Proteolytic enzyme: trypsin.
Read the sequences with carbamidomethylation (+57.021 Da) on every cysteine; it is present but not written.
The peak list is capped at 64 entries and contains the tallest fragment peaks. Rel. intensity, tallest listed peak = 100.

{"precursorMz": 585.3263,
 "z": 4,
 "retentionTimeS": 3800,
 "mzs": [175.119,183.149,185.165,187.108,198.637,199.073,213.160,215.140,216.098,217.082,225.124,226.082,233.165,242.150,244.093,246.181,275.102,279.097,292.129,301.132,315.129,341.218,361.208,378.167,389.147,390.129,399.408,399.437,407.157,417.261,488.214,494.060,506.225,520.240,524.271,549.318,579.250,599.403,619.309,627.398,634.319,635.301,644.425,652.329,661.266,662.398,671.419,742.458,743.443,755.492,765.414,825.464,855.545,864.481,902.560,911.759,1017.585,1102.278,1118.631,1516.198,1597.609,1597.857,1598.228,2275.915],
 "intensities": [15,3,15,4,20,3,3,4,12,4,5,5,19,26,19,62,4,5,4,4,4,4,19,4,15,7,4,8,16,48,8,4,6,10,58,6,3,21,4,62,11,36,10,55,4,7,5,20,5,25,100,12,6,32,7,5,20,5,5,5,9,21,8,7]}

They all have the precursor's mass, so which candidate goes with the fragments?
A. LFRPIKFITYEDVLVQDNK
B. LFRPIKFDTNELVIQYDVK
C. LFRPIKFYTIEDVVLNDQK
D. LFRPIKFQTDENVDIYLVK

Pick B, LFRPIKFDTNELVIQYDVK. The b and y ion matches total 4 for A, 12 for B, 4 for C and 5 for D.

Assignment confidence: 99%
Peak identities:
246.181	y2 +VK
361.208	y3 +D
524.271	y4 +Y
652.329	y5 +Q
765.414	y6 +I
864.481	y7 +V
417.261	b3 +LFR
627.398	b5 +PI
755.492	b6 +K
902.560	b7 +F
1017.585	b8 +D
1118.631	b9 +T
634.319	y5-H2O
635.301	y5-NH3
233.165	a2
599.403	a5
185.165	LV-CO internal
199.073	DT-H2O internal
213.160	LV internal
216.098	TN internal
217.082	DT internal
226.082	NE-H2O internal
242.150	IQ internal
244.093	NE internal
279.097	YD internal
292.129	QY internal
341.218	VIQ internal
378.167	YDV internal
407.157	QYD internal
506.225	QYDV internal
520.240	IQYD internal